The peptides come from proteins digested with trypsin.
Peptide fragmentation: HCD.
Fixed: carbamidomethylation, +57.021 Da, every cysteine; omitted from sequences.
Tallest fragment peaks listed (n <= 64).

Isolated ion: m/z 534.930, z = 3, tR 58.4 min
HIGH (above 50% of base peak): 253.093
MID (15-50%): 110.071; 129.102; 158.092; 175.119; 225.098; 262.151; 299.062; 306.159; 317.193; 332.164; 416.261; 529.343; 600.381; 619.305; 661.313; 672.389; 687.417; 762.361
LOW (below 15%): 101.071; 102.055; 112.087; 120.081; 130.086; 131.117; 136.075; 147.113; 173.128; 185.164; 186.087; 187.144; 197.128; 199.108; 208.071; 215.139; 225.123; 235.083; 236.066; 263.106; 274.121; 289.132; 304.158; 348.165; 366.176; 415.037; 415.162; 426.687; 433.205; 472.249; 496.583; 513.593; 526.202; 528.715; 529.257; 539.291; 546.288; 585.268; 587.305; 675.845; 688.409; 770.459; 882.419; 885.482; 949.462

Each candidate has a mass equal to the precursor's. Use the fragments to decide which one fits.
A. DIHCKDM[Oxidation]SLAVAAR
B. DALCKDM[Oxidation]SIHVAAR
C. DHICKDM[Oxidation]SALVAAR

C, namely DHICKDM[Oxidation]SALVAAR. b and y ions with a match: 10 for A, 3 for B and 12 for C.

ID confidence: confident, 99%
Interpreted peaks: y1 = 175.119 | y3 = 317.193 | y4 = 416.261 | y5 = 529.343 | y6 = 600.381 | y7 = 687.417 | y10++ = 539.291 | y11++ = 619.305 | y12++ = 675.845 | y13+++ = 496.583 | b2 = 253.093 | b3 = 366.176 | b4 = 526.202 | y1-NH3 = 158.092 | y9-CH4SO = 885.482 | y11-CH4SO++ = 587.305 | b2-H2O = 235.083 | b3-H2O = 348.165 | b9-H2O++ = 528.715 | a2 = 225.098 | parent-CH4SO+++ = 513.593 | parent-NH3+++ = 529.257 | internal-IC = 274.121 | internal-CK = 289.132 | Imm-H = 110.071 | Imm-R-NH3 = 112.087